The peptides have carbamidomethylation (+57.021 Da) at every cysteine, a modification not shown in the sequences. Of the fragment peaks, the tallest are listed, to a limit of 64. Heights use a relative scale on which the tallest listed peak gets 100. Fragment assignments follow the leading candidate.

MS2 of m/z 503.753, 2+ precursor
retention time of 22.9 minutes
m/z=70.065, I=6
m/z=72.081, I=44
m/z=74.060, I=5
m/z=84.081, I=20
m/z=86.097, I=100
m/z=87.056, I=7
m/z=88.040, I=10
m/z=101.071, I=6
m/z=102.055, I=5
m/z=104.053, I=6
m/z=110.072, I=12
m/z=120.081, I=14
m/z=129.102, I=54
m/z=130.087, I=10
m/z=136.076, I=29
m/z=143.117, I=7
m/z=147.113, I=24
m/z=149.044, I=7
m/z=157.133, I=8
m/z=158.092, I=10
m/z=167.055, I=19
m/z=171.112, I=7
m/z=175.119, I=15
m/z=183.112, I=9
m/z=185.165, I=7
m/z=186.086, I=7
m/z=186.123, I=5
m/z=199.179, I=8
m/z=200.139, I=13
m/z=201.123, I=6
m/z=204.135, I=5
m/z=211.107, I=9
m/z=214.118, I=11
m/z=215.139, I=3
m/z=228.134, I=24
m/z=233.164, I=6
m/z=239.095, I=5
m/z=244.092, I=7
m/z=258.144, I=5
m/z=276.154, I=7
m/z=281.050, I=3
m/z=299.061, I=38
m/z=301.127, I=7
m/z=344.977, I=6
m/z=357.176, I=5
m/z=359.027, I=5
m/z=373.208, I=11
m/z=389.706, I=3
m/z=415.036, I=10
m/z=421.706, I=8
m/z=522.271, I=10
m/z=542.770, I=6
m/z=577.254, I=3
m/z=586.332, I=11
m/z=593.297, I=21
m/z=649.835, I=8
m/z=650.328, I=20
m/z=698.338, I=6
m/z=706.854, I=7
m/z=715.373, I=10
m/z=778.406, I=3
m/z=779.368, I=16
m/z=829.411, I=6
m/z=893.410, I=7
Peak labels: imm. L/I (86.097), imm. N (87.056), imm. E (102.055), imm. M (104.053), y1-NH3 (158.092), y1 (175.119), a2 (200.139), b2-NH3 (211.107), b2 (228.134), b3 (357.176), y4 (522.271), y6-CH4SO (586.332), y6 (650.328), y7-CH4SO (715.373), y7 (779.368), y8-CH4SO (829.411), y8 (893.410)
Best candidate: INEGASM(+15.99)IR
Confidence: near certain
Modified residues: oxidation on M7 | Matched intensity: 35% | Cleavages seen: 5 of 8 | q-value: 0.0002 | Measured neutral mass: 1005.491 Da | Stretches of unproven order: G4-A5, S6-I8

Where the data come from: The proteins underwent trypsin digestion.